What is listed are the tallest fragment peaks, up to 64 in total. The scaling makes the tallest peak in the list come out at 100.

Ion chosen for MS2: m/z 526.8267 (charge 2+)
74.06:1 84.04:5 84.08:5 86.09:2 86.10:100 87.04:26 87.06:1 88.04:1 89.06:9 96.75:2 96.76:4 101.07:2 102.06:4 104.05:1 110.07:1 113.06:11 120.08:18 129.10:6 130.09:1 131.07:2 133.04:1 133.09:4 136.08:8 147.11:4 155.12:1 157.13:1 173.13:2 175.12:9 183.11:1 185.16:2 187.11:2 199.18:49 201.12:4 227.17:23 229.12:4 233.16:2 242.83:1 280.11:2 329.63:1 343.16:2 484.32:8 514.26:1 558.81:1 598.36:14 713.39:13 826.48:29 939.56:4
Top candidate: LLLDNPLVR (99%)
Intensity explained: 66%
Backbone bonds with an ion: 6 of 8
Protein: Succinate-semialdehyde dehydrogenase (TRIADDRAFT_63836, B3RUT6)
Stretches of unproven order: P6-V8
What each peak is:
74.06 1 ?
84.04 5 ?
84.08 5 ?
86.09 2 ?
86.10 100 imm. L/I
87.04 26 ?
87.06 1 imm. N
88.04 1 imm. D
89.06 9 ?
96.75 2 ?
96.76 4 ?
101.07 2 ?
102.06 4 ?
104.05 1 ?
110.07 1 ?
113.06 11 ?
120.08 18 ?
129.10 6 ?
130.09 1 ?
131.07 2 ?
133.04 1 ?
133.09 4 ?
136.08 8 ?
147.11 4 ?
155.12 1 ?
157.13 1 ?
173.13 2 ?
175.12 9 y1
183.11 1 ?
185.16 2 ?
187.11 2 ?
199.18 49 a2
201.12 4 int. LD-CO
227.17 23 b2
229.12 4 int. LD
233.16 2 ?
242.83 1 ?
280.11 2 ?
329.63 1 ?
343.16 2 int. LDN
484.32 8 y4
514.26 1 ?
558.81 1 ?
598.36 14 y5
713.39 13 y6
826.48 29 y7
939.56 4 y8

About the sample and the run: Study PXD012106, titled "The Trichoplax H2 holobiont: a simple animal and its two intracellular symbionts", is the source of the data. Organism(s): Trichoplax sp. H2. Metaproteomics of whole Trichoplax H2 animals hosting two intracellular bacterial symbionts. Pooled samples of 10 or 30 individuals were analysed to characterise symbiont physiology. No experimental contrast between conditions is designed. Conditions of this sample: material: whole animals. The digestion used trypsin. Data were collected with HCD fragmentation on Q Exactive.